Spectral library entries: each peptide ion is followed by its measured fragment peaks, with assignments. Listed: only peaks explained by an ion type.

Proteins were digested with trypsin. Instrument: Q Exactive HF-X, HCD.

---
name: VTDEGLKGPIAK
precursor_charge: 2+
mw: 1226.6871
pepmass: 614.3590
Mz: [102.057, 129.104, 130.088, 147.115, 173.131, 201.126, 218.153, 456.785, 514.304, 564.824, 783.520, 1027.589]
rel: [33, 100, 43, 78, 18, 18, 21, 11, 12, 33, 17, 19]
assignment: ["E immonium", "y1-18", "y1-17", "y1", "a2", "b2", "y2", "y9(2+)", "y10(2+)", "y11(2+)", "y8", "y10"]
Estimated confidence: 99%

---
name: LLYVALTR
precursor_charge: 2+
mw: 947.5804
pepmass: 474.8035
Mz: [136.077, 157.136, 175.121, 185.131, 199.183, 227.178, 235.147, 249.163, 259.143, 263.143, 276.169, 277.158, 334.180, 389.255, 390.246, 447.265, 460.293, 559.364, 722.429]
rel: [29, 5, 17, 4, 66, 31, 14, 4, 5, 7, 9, 4, 4, 8, 7, 3, 45, 37, 100]
assignment: ["Y immonium", "int AL-28", "y1", "int AL", "a2", "b2", "int YV-28", "int LY-28", "y2-17", "int YV", "y2", "int LY", "int YVA", "y3", "b3", "int LYVA", "y4", "y5", "y6"]
Estimated confidence: 99%

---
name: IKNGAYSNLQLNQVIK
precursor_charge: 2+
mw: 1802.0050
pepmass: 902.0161
Mz: [129.104, 130.088, 136.077, 147.115, 242.189, 260.200, 359.270, 487.329, 601.370, 714.458, 842.517, 893.504, 894.008, 955.599, 1069.636, 1156.679, 1319.744, 1390.788, 1447.804, 1544.808]
rel: [100, 6, 6, 14, 26, 18, 7, 4, 9, 8, 10, 11, 17, 8, 6, 15, 10, 5, 11, 4]
assignment: ["y1-18", "y1-17", "Y immonium", "y1", "b2", "y2", "y3", "y4", "y5", "y6", "y7", "precursor-17(2+)", "precursor-17(2+) 13C", "y8", "y9", "y10", "y11", "y12", "y13", "y14-17"]
Estimated confidence: 90%

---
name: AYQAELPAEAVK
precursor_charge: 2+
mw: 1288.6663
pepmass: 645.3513
Mz: [101.073, 129.104, 130.088, 136.077, 147.115, 207.116, 235.112, 317.223, 363.171, 519.294, 614.360, 727.441, 856.489, 927.527, 1038.562]
rel: [54, 34, 15, 46, 34, 79, 30, 20, 33, 63, 100, 32, 31, 71, 17]
assignment: ["Q immonium", "y1-18", "y1-17", "Y immonium", "y1", "a2", "b2", "y3", "b3", "y10-18(2+)", "y6", "y7", "y8", "y9", "y10-17"]
Estimated confidence: 99%